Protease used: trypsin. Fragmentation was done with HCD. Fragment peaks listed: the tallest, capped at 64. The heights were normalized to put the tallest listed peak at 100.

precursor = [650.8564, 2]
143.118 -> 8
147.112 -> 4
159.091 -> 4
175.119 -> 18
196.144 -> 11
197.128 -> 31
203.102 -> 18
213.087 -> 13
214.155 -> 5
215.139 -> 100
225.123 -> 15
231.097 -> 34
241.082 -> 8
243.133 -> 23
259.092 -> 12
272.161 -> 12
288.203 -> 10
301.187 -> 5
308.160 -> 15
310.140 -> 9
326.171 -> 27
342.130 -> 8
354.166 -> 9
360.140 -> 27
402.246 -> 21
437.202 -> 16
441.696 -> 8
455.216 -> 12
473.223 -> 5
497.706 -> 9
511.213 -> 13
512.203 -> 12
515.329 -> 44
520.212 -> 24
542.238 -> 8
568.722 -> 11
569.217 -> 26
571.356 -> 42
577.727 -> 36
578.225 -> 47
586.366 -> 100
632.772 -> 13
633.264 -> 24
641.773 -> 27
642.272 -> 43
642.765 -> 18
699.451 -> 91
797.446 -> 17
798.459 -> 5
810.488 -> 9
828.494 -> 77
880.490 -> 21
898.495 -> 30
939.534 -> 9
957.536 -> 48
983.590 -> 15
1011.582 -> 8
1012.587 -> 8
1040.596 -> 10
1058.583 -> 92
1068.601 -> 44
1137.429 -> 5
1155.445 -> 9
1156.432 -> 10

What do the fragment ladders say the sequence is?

Converting the precursor at m/z 650.8564 (2+) to neutral mass gives 1299.698 Da.

We read the y series from the C-terminus, starting from water plus a proton (19.018):
y1 175.119: +156.101 = R
y2 288.203: +113.084 = L/I
y3 402.246: +114.043 = N
y4 515.329: +113.083 = L/I
y5 586.366: +71.037 = A
y6 699.451: +113.085 = L/I
y7 828.494: +129.043 = E
y8 957.536: +129.042 = E
y9 1058.583: +101.047 = T
Difference between MH+ and the last y ion: 242.12 = possibly E + L/I, or K + N (order not shown)

With a proton (1.007) as the starting point, the b ladder from the N-terminus reads:
b2 243.133: +242.126 = possibly E + L/I, or K + N (order not shown)
b4 473.223: +230.090 = possibly E + T, or M + V (order not shown)

Combined: <gap 242.126>TEELALNLR. These steps give only the mass of each gap. L is written for L/I.

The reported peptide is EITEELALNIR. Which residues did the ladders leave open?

The gap of 242.126 is EI, calculated 242.127.
The peptide's calculated mass is 1299.703 Da.

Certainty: very high
Marked peaks: [(175.12, "y1"), (203.10, "internal TE-CO"), (213.09, "internal TE-H2O"), (215.14, "a2"), (225.12, "b2-H2O"), (231.10, "internal TE"), (241.08, "internal EE-H2O"), (243.13, "b2"), (259.09, "internal EE"), (288.20, "y2"), (326.17, "b3-H2O"), (342.13, "internal TEE-H2O"), (360.14, "internal TEE"), (402.25, "y3"), (455.22, "b4-H2O"), (473.22, "b4"), (515.33, "y4"), (586.37, "y5"), (699.45, "y6"), (810.49, "y7-H2O"), (828.49, "y7"), (939.53, "y8-H2O"), (957.54, "y8"), (1058.58, "y9")]